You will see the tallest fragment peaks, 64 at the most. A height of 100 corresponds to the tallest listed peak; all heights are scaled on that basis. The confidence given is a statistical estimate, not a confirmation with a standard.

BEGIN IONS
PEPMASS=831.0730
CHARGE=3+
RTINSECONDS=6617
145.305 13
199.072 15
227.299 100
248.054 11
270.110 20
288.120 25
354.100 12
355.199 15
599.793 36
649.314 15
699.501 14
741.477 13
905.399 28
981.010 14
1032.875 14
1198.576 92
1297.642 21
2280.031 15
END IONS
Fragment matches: y10 at 1198.576 | y10++ at 599.793 | y11 at 1297.642 | b3 at 288.120 | b2-H2O at 199.072 | b3-H2O at 270.110
Proposed peptide: ESALMSELSFVVPPDHETLDFK
Reliability: low

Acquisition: The sample was obtained from Arabidopsis thaliana. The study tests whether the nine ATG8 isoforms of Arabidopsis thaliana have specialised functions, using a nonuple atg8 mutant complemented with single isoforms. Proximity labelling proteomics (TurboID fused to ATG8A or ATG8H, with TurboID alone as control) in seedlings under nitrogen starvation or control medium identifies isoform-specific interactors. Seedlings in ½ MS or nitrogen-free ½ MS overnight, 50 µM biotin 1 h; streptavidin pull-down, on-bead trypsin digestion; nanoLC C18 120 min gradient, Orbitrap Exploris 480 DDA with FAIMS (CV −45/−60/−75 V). Experimental condition: strain: Col-0; material: seedlings, 7-day-old; extract: streptavidin pull-down of biotinylated proteins, on-bead trypsin digest. The peptides result from digestion with trypsin. Peptides were fragmented with HCD and the spectra were recorded on Orbitrap Exploris 480.